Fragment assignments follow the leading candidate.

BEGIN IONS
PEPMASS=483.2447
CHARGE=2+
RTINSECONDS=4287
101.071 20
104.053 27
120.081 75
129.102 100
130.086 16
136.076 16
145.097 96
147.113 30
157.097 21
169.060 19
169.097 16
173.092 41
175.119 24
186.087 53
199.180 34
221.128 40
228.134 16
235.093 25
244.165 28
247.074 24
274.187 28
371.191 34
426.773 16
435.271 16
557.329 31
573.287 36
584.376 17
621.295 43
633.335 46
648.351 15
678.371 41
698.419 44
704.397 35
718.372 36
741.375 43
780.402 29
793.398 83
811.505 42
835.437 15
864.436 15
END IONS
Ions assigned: 175.119 -> y1, 435.271 -> y3, 678.371 -> y5, 793.398 -> y6, 864.436 -> y7, 173.092 -> b2, 145.097 -> a2, 120.081 -> F immonium
Peptide candidates:
1) TADGWIFR - 0.99
Modifications: none | Elemental formula: C45H64N12O12 | Bonds covered: 5 of 7 | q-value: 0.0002 | Neutral mass: 964.475 Da | Residues the ladder does not order: G4-W5, I6-F7

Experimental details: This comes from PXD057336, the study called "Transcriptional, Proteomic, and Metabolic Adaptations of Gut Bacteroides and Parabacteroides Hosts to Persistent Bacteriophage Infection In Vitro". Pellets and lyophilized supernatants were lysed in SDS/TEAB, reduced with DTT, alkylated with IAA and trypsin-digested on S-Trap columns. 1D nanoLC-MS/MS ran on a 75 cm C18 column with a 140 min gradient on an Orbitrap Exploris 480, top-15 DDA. Proteins were subjected to digestion with trypsin. Spectra were recorded on Orbitrap Exploris 480 using HCD fragmentation.